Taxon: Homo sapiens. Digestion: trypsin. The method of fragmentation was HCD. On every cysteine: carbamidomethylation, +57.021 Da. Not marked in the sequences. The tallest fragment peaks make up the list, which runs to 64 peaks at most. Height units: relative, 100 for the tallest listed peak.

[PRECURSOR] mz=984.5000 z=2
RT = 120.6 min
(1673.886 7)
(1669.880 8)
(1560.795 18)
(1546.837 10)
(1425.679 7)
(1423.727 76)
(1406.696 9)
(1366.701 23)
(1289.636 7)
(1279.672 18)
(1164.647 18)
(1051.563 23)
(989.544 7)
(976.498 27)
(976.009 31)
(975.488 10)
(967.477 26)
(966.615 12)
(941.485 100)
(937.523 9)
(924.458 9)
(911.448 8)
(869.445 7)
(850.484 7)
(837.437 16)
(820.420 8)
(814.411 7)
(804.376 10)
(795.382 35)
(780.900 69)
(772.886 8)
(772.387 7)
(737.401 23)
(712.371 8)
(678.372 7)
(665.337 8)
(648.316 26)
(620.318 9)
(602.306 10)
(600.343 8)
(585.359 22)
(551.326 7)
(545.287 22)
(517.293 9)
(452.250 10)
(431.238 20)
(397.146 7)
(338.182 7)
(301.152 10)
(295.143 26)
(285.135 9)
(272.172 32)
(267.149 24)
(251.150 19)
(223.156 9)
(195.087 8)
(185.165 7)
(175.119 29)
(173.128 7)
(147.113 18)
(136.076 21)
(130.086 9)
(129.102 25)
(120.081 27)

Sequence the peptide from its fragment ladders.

Precursor m/z 984.5000, charge 2+, neutral mass 1966.985 Da.

y-ion ladder, read starting at the C-terminus, from H2O plus a proton (19.018):
y1 175.119: +156.101 = R
y2 272.172: +97.053 = P
y 600.343: +328.171 = a gap that this step does not resolve
y 737.401: +137.058 = H
y 850.484: +113.083 = L/I
y 937.523: +87.039 = S
y 1051.563: +114.040 = N
y 1164.647: +113.084 = L/I
y 1279.672: +115.025 = D
y 1366.701: +87.029 = S
y 1423.727: +57.026 = G
y 1560.795: +137.068 = H
y 1673.886: +113.091 = L/I
Beyond the last y ion, up to the whole peptide (MH+): 294.11 = possibly F + M(+15.99), or M + Y

Reading from the N-terminal end, the b series starts at a proton (1.007):
b2 295.143: +294.136 = maybe F + F
b4 545.287: +250.144 = possibly H + L/I
b5 602.306: +57.019 = G
b7 804.376: +202.070 = possibly A + M, or D + S

Putting the steps together: {294.136}LHGSDLNSLH{328.171}PR. This is not a full sequence. L = Leu or Ile.

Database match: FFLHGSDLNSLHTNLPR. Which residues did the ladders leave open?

- FF: calculated 294.137, observed 294.136
- TNL: calculated 328.175, observed 328.171
Peptide mass: 1967.001 Da (calculated).

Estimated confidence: 99%
Identified fragments: 120.081 is imm F, 175.119 is y1, 195.087 is int(HG), 223.156 is int(LH-CO), 251.150 is int(LH), 267.149 is a2, 272.172 is y2, 295.143 is b2, 338.182 is int(SLH), 397.146 is int(HGSD), 517.293 is a4, 545.287 is b4, 600.343 is y5, 602.306 is b5, 712.371 is y13^2, 737.401 is y6, 772.387 is y14-NH3^2, 772.886 is y14-NH3^2+i, 780.900 is y14^2, 804.376 is b7, 837.437 is y15^2, 850.484 is y7, 937.523 is y8, 975.488 is precursor-H2O^2, 976.009 is precursor-NH3^2, 1051.563 is y9, 1164.647 is y10, 1279.672 is y11, 1366.701 is y12, 1406.696 is y13-NH3, 1423.727 is y13, 1560.795 is y14, 1673.886 is y15